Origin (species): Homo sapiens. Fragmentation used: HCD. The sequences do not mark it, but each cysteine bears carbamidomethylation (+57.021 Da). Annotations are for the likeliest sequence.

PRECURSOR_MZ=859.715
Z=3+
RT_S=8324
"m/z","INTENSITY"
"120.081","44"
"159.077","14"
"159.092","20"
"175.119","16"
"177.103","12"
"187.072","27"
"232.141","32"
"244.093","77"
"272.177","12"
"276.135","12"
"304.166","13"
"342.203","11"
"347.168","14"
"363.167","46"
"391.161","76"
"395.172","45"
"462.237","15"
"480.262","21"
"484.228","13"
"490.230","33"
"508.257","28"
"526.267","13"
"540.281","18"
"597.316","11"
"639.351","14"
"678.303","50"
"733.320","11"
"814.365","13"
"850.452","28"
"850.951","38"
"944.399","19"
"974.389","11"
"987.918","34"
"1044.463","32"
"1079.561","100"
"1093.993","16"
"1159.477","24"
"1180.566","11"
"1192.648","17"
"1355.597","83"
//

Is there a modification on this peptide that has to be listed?
No, none to report.

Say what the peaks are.
175.119	y1
232.141	y2
347.168	y3
484.228	y4
597.316	y5
814.365	y7
974.389	y8
1159.477	y10
1355.597	y12
678.303	y12²⁺
944.399	y17²⁺
987.918	y18²⁺
1044.463	y19²⁺
1093.993	y20²⁺
187.072	b2
244.093	b3
391.161	b4
490.230	b5
159.077	a2
363.167	a4
462.237	a5
276.135	AGF internal
304.166	GFV internal
120.081	F immonium

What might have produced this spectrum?
DAGFVLSGDTCVPVGQCGCLHDGR
Confidence in the match: confident, 99%

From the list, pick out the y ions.
y1, y2, y3, y4, y5, y7, y8, y10, y12, y17, y18, y19 and y20.

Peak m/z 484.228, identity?
The m/z 484.228 peak is y4, meaning the last 4 residues (HDGR), charge 1+.

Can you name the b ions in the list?
b2, b3, b4 and b5.